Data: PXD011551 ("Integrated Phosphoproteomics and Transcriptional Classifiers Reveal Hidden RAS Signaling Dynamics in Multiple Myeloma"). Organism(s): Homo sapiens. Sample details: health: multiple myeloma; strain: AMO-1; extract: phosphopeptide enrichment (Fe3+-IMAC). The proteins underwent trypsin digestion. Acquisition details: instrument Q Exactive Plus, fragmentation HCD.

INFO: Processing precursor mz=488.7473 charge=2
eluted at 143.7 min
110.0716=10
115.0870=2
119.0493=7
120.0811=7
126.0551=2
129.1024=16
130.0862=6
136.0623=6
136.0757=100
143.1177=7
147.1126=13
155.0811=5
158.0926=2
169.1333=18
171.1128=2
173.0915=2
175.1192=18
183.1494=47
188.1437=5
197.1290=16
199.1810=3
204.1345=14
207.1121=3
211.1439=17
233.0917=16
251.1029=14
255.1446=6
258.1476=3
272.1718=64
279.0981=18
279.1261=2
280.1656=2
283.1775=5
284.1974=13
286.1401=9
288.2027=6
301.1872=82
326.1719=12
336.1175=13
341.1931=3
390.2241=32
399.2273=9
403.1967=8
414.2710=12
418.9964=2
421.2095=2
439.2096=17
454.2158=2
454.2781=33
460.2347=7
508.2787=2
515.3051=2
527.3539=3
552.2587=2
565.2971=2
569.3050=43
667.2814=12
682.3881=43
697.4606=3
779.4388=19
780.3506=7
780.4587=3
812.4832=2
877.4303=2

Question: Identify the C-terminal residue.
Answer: Arginine, R.

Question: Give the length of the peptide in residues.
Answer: 8 amino acid residues.

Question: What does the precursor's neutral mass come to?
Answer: M = (m/z − 1.00728) × 2 = 975.480 Da.

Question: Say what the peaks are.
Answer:
y1 +R	175.12
y2 +P	272.17
y4 +LS[Phospho]	552.26
y5 +D	667.28
y6 +L	780.35
y7 +P	877.43
y7++	439.21
b2 +VP	197.13
y1-NH3	158.09
y2-NH3	255.14
y3-H3PO4	341.19
y4-H3PO4	454.28
y5-H3PO4	569.31
y6-H3PO4	682.39
y7-H3PO4	779.44
y7-H3PO4++	390.22
a2	169.13
internal PLD	326.17

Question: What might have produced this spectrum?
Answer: VPLDLS[Phospho]PR (confidence 99%)

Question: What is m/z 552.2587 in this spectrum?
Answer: Assignment for m/z 552.2587: y4, i.e. the last 4 residues (LSPR), charge 1+.

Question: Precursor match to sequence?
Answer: From the calculated m/z, 488.7468, an error of +1.0 ppm follows.

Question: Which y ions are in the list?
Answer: y1, y2, y4, y5, y6 and y7.